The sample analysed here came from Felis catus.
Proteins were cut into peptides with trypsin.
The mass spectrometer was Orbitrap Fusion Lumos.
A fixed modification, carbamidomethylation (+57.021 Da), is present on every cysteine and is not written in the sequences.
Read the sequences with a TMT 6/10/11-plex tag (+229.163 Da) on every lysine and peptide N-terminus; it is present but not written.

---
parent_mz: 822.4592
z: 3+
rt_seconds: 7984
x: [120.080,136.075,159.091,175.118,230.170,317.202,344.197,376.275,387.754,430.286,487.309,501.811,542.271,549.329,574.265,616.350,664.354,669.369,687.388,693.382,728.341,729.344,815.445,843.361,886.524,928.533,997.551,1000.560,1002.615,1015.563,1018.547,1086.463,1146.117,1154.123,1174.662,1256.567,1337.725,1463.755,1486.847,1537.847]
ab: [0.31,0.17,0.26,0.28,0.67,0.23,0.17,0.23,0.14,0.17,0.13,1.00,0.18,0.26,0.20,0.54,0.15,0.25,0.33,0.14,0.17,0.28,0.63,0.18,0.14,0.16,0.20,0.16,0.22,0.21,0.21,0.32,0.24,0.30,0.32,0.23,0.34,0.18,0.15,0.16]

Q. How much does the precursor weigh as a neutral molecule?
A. 2464.356 Da = 3 × (m/z − 1.00728).

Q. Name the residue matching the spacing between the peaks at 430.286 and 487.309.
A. Observed difference: 57.023. Matching residue: glycine (G). Residue mass: 57.021.

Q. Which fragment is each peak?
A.
175.118 → y(1) +R
387.754 → y(4)^2 +ELK
1002.615 → y(6) +VE
501.811 → y(6)^2
1174.662 → y(8) +GD
1337.725 → y(9) +Y
669.369 → y(9)^2
1537.847 → y(11) +SL
1018.547 → y(16)^2
317.202 → b(1) +S
430.286 → b(2) +L
487.309 → b(3) +G
616.350 → b(4) +E
687.388 → b(5) +A
815.445 → b(6) +Q
928.533 → b(7) +L
1015.563 → b(8) +S
1463.755 → b(12)
886.524 → y(5)-NH3
997.551 → b(8)-H2O
136.075 → immonium Y
230.170 → whole tag

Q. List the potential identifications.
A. SLGEAQLSLYGDVEELKR (high)